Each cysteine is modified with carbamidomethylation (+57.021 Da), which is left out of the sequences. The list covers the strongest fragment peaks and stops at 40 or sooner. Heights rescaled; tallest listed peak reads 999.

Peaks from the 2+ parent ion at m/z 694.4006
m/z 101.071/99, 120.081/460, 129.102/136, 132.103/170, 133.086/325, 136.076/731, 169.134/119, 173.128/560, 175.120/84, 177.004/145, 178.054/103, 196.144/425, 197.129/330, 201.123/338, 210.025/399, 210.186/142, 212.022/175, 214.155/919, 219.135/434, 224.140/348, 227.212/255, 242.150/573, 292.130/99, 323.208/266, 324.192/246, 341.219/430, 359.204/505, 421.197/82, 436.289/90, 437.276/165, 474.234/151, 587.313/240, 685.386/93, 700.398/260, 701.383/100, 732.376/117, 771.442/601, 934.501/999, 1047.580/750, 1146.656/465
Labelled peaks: 175.120 [y1+], 359.204 [y3+], 474.234 [y4+], 587.313 [y5+], 700.398 [y6+], 771.442 [y7+], 934.501 [y8+], 1047.580 [y9+], 1146.656 [y10+], 242.150 [b2+], 341.219 [b3+], 224.140 [b2-H2O+], 323.208 [b3-H2O+], 324.192 [b3-NH3+], 436.289 [b4-H2O+], 437.276 [b4-NH3+], 101.071 [a1+], 214.155 [a2+], 685.386 [p-H2O++], 136.076 [immonium Y]
Best hit: QLVIYALLDSPR [very strong]
Modifications: none; Monoisotopic mass: 1386.7871 Da; Error: -0.3 ppm; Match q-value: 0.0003; Order taken from the database: Q1-L2, S10-P11

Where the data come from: Peptides were generated by digestion with trypsin. For these measurements the instrument was Orbitrap Fusion. Fragment peaks have been charge-reduced to 1+ wherever their charge could be determined.